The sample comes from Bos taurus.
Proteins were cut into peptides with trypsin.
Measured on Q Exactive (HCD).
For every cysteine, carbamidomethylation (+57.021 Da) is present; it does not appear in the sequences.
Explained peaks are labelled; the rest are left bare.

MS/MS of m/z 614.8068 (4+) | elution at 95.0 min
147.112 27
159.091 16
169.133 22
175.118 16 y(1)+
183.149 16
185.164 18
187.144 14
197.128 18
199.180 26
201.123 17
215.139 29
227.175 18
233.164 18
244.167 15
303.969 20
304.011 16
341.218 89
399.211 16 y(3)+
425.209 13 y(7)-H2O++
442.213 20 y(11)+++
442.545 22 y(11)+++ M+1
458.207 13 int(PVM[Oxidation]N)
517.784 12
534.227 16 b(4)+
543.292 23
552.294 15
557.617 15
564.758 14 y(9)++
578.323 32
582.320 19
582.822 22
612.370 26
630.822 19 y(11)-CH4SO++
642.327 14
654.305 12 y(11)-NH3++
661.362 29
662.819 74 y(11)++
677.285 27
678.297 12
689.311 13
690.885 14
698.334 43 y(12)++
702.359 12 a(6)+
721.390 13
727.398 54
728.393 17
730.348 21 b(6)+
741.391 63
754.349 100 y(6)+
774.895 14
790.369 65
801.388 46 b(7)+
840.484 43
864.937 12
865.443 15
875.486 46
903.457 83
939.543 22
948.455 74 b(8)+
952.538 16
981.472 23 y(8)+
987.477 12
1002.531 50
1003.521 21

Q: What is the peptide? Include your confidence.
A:
#1 DDRFPVAFLAPVM[Oxidation]NLPEEHSR, secure

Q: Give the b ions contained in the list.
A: b4, b6, b7 and b8.

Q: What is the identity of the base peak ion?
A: mz=754.349; ion=y(6)+; description=the last 6 residues (PEEHSR), charge 1+

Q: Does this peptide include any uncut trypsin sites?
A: Yes: after R3 (1 in all).